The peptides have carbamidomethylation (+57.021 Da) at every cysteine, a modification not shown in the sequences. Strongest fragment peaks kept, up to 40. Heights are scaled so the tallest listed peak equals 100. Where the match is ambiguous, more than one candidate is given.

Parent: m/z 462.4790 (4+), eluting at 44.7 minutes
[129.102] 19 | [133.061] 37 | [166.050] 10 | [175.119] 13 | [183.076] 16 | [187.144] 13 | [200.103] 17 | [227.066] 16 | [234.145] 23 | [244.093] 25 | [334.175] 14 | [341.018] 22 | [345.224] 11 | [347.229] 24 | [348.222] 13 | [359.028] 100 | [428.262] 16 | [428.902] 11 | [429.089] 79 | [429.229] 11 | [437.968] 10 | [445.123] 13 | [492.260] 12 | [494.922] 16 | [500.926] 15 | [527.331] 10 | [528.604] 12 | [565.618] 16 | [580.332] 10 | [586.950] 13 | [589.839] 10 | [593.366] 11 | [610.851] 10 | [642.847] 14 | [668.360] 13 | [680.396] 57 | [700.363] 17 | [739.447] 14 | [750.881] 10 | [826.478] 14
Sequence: AQM(ox)TDFDRFKVM(ox)VAR - 99%
Mods: oxidation on M3 and oxidation on M12
Calculated mass: 1845.8866 Da
Intensity explained: 24%
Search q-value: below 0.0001
Source protein: Large ribosomal subunit protein eL14 domain-containing protein (Esi_0118_0023, D7FI71)
Residues: 102-116
Taxon: Ectocarpus siliculosus
Observed mass: 1845.887 Da
What each peak is:
[129.102] 19 n/a | [133.061] 37 n/a | [166.050] 10 n/a | [175.119] 13 y1 | [183.076] 16 b2-NH3 | [187.144] 13 n/a | [200.103] 17 b2 | [227.066] 16 n/a | [234.145] 23 n/a | [244.093] 25 n/a | [334.175] 14 n/a | [341.018] 22 n/a | [345.224] 11 y3 | [347.229] 24 n/a | [348.222] 13 n/a | [359.028] 100 n/a | [428.262] 16 y4-CH4SO | [428.902] 11 y10^3+ | [429.089] 79 n/a | [429.229] 11 n/a | [437.968] 10 n/a | [445.123] 13 n/a | [492.260] 12 y4 | [494.922] 16 n/a | [500.926] 15 y12^3+ | [527.331] 10 y5-CH4SO | [528.604] 12 n/a | [565.618] 16 n/a | [580.332] 10 n/a | [586.950] 13 n/a | [589.839] 10 n/a | [593.366] 11 n/a | [610.851] 10 y10-CH4SO^2+ | [642.847] 14 y10^2+ | [668.360] 13 y11-CH4SO^2+ | [680.396] 57 n/a | [700.363] 17 y11^2+ | [739.447] 14 n/a | [750.881] 10 y12^2+ | [826.478] 14 n/a

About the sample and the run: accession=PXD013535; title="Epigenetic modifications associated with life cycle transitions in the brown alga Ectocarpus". Species of origin: Ectocarpus siliculosus. Recorded for this sample: strain: Ec32; material: histones from isolated nuclei; extract: acid-extracted histones, SDS-PAGE gel band, protease digest. The digest was prepared with trypsin. Spectra were recorded on Q Exactive HF-X using HCD fragmentation.